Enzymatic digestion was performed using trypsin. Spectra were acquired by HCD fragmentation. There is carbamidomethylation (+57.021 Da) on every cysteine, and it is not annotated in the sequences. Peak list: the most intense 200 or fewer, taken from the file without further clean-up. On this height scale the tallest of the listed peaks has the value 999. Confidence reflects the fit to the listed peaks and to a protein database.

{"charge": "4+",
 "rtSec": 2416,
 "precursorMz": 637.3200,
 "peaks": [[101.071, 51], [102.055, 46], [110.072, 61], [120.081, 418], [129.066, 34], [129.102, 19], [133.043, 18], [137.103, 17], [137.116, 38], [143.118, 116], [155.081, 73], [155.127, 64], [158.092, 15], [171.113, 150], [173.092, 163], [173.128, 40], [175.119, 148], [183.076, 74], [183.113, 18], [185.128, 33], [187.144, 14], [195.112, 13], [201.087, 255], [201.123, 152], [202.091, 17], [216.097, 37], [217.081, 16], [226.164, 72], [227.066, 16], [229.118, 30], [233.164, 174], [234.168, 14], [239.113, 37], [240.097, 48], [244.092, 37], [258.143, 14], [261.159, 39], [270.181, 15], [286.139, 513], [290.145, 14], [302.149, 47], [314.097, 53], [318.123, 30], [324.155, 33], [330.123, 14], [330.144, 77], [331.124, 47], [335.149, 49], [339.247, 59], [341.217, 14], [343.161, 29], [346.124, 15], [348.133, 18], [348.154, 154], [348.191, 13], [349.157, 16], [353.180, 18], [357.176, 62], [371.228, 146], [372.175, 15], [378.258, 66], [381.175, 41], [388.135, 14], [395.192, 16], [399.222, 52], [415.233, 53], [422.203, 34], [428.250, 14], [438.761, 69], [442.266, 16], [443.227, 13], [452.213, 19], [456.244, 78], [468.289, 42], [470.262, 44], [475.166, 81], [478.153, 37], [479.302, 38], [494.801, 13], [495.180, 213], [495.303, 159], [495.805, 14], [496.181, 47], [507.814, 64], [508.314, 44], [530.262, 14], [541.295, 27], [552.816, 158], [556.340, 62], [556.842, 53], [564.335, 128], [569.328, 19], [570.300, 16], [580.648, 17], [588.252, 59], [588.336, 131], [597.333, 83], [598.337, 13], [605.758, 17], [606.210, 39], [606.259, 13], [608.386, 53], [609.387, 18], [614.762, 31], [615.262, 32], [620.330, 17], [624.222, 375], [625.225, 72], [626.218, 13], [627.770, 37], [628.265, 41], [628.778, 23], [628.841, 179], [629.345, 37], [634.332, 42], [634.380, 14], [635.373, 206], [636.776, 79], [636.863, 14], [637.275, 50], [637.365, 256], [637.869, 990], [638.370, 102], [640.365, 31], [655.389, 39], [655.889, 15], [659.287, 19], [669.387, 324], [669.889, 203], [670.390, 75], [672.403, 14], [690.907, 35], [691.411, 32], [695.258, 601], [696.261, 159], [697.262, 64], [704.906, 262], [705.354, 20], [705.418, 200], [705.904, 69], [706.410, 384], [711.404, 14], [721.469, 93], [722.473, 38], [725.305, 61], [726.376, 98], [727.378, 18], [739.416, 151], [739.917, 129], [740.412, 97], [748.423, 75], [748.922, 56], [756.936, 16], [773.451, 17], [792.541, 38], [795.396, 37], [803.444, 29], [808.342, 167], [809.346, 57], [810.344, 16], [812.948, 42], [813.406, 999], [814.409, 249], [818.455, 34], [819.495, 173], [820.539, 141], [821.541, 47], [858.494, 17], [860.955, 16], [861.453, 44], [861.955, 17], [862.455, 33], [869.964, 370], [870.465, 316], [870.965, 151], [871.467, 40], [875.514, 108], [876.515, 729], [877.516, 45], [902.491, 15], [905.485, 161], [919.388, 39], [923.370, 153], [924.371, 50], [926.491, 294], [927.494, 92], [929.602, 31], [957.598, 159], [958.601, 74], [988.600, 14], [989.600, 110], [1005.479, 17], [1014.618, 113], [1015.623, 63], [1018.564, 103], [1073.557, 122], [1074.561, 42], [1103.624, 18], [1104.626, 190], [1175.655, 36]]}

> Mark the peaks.
Q immonium 101.07, E immonium 102.06, H immonium 110.07, C(cam) immonium 133.04, y1-NH3 158.09, y1 175.12, a2 226.16, y2-NH3 318.12, internal PPE 324.16, internal SQD 331.12, y2 335.15, y5++ 348.13, internal QDL 357.18, b10+++ 371.23, internal GPPE 381.18, internal PPEA 395.19, y3-NH3 478.15, b8++ 479.30, y3 495.18, b4 495.30, y3 isotope 496.18, b9++ 507.81, b9++ isotope 508.31, b10++ 556.34, b10++ isotope 556.84, y4-H2O 606.21, b5 608.39, b5 isotope 609.39, y4 624.22, y4 isotope 625.23, b12++ 669.39, b12++ isotope 669.89, b12++ 2nd isotope 670.39, y5 695.26, y5 isotope 696.26, y5 2nd isotope 697.26, b13++ 704.91, b6 721.47, b6 isotope 722.47, b14-H2O++ 739.42, b14-H2O++ isotope 739.92, b14++ 748.42, b14++ isotope 748.92, a7 792.54, b15-H2O++ 803.44, y6 808.34, y6 isotope 809.35, y6 2nd isotope 810.34, b7 820.54, b7 isotope 821.54, b16-H2O++ 860.96, b16-NH3++ 861.45, b16-NH3++ isotope 861.96, b16-NH3++ 2nd isotope 862.46, b16++ 869.96, b16++ isotope 870.47, b16++ 2nd isotope 870.97, b16++ 3rd isotope 871.47, y7 923.37, y7 isotope 924.37, a8 929.60, b8 957.60, b8 isotope 958.60, b9 1014.62, b9 isotope 1015.62

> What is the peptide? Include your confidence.
PRQLIIVHGPPEASQDLAECCR
Chance of being right: 99%

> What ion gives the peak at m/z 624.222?
Peak at m/z 624.222, assigned y4: the last 4 residues (ECCR), charge 1+.

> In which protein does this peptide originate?
Cleavage and polyadenylation specificity factor subunit 2 (CPSF2, Q9P2I0), residues 558 to 579.